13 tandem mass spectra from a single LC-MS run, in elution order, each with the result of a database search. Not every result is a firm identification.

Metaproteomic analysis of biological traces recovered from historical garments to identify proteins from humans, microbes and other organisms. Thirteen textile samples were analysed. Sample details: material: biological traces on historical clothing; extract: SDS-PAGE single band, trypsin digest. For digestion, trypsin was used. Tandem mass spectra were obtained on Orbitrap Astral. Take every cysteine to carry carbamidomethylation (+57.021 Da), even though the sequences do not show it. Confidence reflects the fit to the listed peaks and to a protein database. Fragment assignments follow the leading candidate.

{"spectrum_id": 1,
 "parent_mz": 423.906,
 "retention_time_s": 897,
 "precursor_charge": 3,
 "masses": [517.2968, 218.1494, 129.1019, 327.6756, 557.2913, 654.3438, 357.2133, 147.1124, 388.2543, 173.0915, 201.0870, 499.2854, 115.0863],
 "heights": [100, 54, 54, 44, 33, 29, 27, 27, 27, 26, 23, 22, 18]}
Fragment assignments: 129.1019 (y1-H2O); 147.1124 (y1); 173.0915 (a2); 201.0870 (b2); 218.1494 (y2); 327.6756 (b6++); 357.2133 (y7++); 388.2543 (y4); 499.2854 (y5-H2O); 517.2968 (y5); 557.2913 (b5); 654.3438 (b6)
Candidate: AEKVEPVEAVAK, 99%
Modifications: none; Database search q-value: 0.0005; Neutral mass: 1268.696 Da

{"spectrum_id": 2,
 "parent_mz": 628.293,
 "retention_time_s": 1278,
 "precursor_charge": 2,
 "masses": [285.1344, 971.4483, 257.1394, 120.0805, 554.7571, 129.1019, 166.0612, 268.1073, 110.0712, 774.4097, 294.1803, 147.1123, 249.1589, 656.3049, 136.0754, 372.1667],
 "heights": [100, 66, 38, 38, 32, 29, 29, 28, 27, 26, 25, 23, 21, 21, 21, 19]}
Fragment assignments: 110.0712 (Imm-H); 120.0805 (Imm-F); 129.1019 (y1-H2O); 147.1123 (y1); 257.1394 (a2); 285.1344 (b2); 294.1803 (y2); 372.1667 (b3); 554.7571 (y10++); 656.3049 (y6); 971.4483 (y9)
Candidate: FHSDISGSMFK, 99%
Modifications: none; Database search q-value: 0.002; Neutral mass: 1254.571 Da

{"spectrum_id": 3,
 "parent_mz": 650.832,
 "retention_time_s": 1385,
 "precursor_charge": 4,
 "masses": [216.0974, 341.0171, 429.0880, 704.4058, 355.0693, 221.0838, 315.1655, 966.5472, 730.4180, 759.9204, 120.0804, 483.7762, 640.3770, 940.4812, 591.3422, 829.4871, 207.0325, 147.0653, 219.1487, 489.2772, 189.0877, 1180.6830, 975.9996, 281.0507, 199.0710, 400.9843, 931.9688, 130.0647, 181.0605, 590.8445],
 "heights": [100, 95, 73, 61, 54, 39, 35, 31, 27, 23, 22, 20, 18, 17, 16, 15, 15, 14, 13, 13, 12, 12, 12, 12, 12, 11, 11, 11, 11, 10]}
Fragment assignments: 120.0804 (Imm-F); 189.0877 (int. ST); 199.0710 (b2-NH3); 216.0974 (b2); 315.1655 (b3); 483.7762 (y8++); 489.2772 (y4); 590.8445 (y10++); 640.3770 (y11++); 704.4058 (y13++); 730.4180 (y6); 759.9204 (y14-NH3++); 829.4871 (y7); 931.9688 (y17-NH3++); 940.4812 (y17++); 966.5472 (y8); 975.9996 (y18++); 1180.6830 (y10)
Candidate: SQVFSTADDNQGAVTIHVLQGERK, 90%
Modifications: none; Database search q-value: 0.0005; Neutral mass: 2599.299 Da

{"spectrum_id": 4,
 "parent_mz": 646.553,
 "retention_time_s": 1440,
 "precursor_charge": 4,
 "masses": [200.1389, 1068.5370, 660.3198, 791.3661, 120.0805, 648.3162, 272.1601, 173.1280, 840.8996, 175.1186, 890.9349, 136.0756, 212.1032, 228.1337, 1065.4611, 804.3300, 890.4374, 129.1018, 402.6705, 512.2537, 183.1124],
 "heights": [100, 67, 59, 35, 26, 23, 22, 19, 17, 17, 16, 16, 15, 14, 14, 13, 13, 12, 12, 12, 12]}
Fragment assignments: 120.0805 (Imm-F); 175.1186 (y1); 402.6705 (b7++); 660.3198 (y12++); 791.3661 (y14++); 804.3300 (b7); 840.8996 (y15++); 890.4374 (y16++); 890.9349 (y16++ iso1)
Candidate: DREGM[Oxidation]AQVVFDPDRAETFAAADR, 60%
Neutral mass: 2582.183 Da

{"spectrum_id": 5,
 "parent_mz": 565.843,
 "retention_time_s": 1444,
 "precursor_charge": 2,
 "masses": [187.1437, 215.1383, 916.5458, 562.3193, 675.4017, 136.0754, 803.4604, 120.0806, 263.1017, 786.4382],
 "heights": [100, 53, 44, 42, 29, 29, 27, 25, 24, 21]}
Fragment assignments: 187.1437 (a2); 215.1383 (b2); 562.3193 (y6); 675.4017 (y7); 786.4382 (y8-NH3); 803.4604 (y8); 916.5458 (y9)
Candidate: TILQLGTGVTK, 90%
Modifications: none; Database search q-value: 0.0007; Neutral mass: 1129.671 Da

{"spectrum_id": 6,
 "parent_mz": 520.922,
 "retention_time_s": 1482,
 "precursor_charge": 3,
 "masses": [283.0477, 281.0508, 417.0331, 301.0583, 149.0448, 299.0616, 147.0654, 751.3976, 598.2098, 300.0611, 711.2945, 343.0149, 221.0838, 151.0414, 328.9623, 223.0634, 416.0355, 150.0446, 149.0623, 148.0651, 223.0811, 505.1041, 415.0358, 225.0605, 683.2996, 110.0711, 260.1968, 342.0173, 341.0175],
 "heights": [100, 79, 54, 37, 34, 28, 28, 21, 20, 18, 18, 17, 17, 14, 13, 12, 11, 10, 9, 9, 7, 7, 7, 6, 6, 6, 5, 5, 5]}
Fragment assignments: 110.0711 (Imm-H); 260.1968 (y2); 598.2098 (b5); 683.2996 (a6); 711.2945 (b6); 751.3976 (y6)
Candidate: HESDELVTNFELK, 90%
Modifications: none; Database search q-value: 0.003; Neutral mass: 1559.744 Da

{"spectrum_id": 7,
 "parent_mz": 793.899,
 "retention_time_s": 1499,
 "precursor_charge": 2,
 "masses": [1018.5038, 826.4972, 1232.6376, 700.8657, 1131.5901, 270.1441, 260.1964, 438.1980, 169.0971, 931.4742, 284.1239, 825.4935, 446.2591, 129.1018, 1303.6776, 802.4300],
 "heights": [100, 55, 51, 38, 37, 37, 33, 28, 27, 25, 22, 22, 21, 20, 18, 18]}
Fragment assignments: 129.1018 (y1-H2O); 169.0971 (int. PA); 260.1964 (y2); 270.1441 (int. PAT); 284.1239 (b3); 438.1980 (b5-H2O); 446.2591 (y4); 700.8657 (y13++); 802.4300 (y7); 931.4742 (y8); 1018.5038 (y9); 1131.5901 (y10); 1232.6376 (y11); 1303.6776 (y12)
Candidate: ADPATISEQDIADLK, 99%
Modifications: none; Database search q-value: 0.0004; Neutral mass: 1585.783 Da

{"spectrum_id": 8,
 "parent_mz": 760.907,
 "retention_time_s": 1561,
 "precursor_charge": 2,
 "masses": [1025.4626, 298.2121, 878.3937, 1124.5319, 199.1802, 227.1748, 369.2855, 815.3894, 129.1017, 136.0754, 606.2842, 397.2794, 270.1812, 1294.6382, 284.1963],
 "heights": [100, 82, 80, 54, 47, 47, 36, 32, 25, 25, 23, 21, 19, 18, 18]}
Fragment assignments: 199.1802 (a2); 227.1748 (b2); 270.1812 (int. AVV); 284.1963 (int. IAV); 298.2121 (b3); 369.2855 (a4); 397.2794 (b4); 606.2842 (y5); 878.3937 (y8); 1025.4626 (y9); 1124.5319 (y10); 1294.6382 (y12)
Candidate: LIAVVFGTNSEQSR, 90%
Modifications: none; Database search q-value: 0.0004; Neutral mass: 1519.799 Da

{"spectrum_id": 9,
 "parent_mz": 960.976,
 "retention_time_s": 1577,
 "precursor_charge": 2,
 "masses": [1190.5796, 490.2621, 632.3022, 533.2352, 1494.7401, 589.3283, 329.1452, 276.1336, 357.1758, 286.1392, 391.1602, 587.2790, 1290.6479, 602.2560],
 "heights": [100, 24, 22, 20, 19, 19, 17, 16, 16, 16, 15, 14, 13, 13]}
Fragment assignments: 276.1336 (int. FQ); 286.1392 (int. AVD); 357.1758 (b4); 391.1602 (int. DFQ); 490.2621 (y5); 587.2790 (y11-NH3++); 589.3283 (y6); 602.2560 (int. PNDFQ); 632.3022 (b7); 1190.5796 (y11)
Candidate: AAVDAGFVPNDFQVGQTGK, 90%
Modifications: none; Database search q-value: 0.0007; Neutral mass: 1919.937 Da

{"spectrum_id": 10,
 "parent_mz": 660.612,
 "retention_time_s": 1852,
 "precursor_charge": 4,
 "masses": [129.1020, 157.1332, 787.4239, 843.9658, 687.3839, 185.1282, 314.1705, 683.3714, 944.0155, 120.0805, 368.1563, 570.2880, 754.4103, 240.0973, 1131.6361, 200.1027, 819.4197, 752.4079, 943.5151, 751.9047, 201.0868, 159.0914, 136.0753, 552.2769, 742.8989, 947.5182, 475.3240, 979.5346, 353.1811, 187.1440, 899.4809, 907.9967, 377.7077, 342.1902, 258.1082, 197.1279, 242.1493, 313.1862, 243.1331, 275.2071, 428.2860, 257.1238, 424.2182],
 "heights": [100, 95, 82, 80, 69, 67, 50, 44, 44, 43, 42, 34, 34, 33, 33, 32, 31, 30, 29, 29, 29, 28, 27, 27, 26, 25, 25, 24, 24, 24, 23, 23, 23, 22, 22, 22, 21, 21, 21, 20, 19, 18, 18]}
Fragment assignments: 129.1020 (y1-H2O); 157.1332 (a2); 185.1282 (b2); 200.1027 (int. AQ); 201.0868 (int. AE); 240.0973 (int. EQ-H2O); 242.1493 (int. QL); 243.1331 (int. LE); 257.1238 (int. QQ); 258.1082 (int. EQ); 275.2071 (y2); 313.1862 (int. QLA); 314.1705 (b3); 424.2182 (b4-H2O); 475.3240 (y4); 552.2769 (b5-H2O); 570.2880 (b5); 683.3714 (b6); 687.3839 (y12++); 742.8989 (y13-H2O++); 751.9047 (y13++); 752.4079 (y13++ iso1); 754.4103 (b7); 787.4239 (y14++); 819.4197 (y7); 843.9658 (y15++); 899.4809 (y16-NH3++); 907.9967 (y16++); 943.5151 (y17++); 944.0155 (y17++ iso1); 947.5182 (y8); 1131.6361 (y10)
Candidate: ALEQQLAAQLAELEALKNDDSLKK, 99%
Modifications: none; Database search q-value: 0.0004; Neutral mass: 2638.419 Da

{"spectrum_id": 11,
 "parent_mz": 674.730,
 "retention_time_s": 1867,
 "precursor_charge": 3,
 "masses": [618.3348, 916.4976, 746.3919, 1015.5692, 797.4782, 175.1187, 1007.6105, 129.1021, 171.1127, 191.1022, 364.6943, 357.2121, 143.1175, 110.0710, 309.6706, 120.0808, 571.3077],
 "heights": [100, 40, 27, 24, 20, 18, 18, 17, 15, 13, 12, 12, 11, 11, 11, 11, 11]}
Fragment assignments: 120.0808 (Imm-F); 143.1175 (int. GL-CO); 171.1127 (int. GL); 175.1187 (y1); 309.6706 (y5++); 357.2121 (int. KVE); 618.3348 (y5); 746.3919 (y6); 797.4782 (b7); 916.4976 (y8); 1007.6105 (b9); 1015.5692 (y9)
Candidate: IIKVEVDPLVGLQPFQAR, 90%
Modifications: none; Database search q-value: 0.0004; Neutral mass: 2021.168 Da

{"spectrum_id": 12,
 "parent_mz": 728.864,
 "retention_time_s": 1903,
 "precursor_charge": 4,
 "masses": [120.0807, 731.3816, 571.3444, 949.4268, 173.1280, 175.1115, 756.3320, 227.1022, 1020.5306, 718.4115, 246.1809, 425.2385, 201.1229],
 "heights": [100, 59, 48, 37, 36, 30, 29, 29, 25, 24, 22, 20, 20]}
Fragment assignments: 120.0807 (Imm-F); 173.1280 (y3++); 201.1229 (int. TV); 227.1022 (int. PE); 246.1809 (y2); 425.2385 (int. PEVV); 571.3444 (y5); 718.4115 (y6); 756.3320 (b7)
Candidate: AAM[Oxidation]HLDTVFSFCDRDLVTVFPEVVK, 60%
Neutral mass: 2911.427 Da

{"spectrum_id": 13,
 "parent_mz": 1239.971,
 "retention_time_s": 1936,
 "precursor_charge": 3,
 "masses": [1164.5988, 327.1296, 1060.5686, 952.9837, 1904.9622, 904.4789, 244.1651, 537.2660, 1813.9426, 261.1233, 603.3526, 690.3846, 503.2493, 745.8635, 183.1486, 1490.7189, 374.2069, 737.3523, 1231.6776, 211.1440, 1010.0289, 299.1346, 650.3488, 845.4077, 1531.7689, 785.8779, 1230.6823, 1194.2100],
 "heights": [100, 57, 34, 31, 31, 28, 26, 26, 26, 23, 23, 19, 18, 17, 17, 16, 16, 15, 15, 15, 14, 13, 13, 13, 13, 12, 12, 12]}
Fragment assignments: 183.1486 (int. PI-CO); 211.1440 (int. PI); 261.1233 (int. PY); 327.1296 (int. PDN); 374.2069 (int. IPY); 503.2493 (int. PYIE); 537.2660 (int. PDNPI); 603.3526 (y5); 650.3488 (int. PDNPII); 690.3846 (y6); 737.3523 (b14-NH3++); 745.8635 (b14++); 785.8779 (b15-NH3++); 904.4789 (y8); 952.9837 (y18++); 1060.5686 (y10); 1164.5988 (b11); 1230.6823 (y12); 1231.6776 (y12 iso1); 1490.7189 (b14); 1531.7689 (y15); 1813.9426 (b17); 1904.9622 (y18)
Candidate: ITVNADHSLNVPDNPIIPYIEGDGIGVDVSPVM[Oxidation]IK, 90%
Modifications: oxidation on M33; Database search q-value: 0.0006; Neutral mass: 3716.891 Da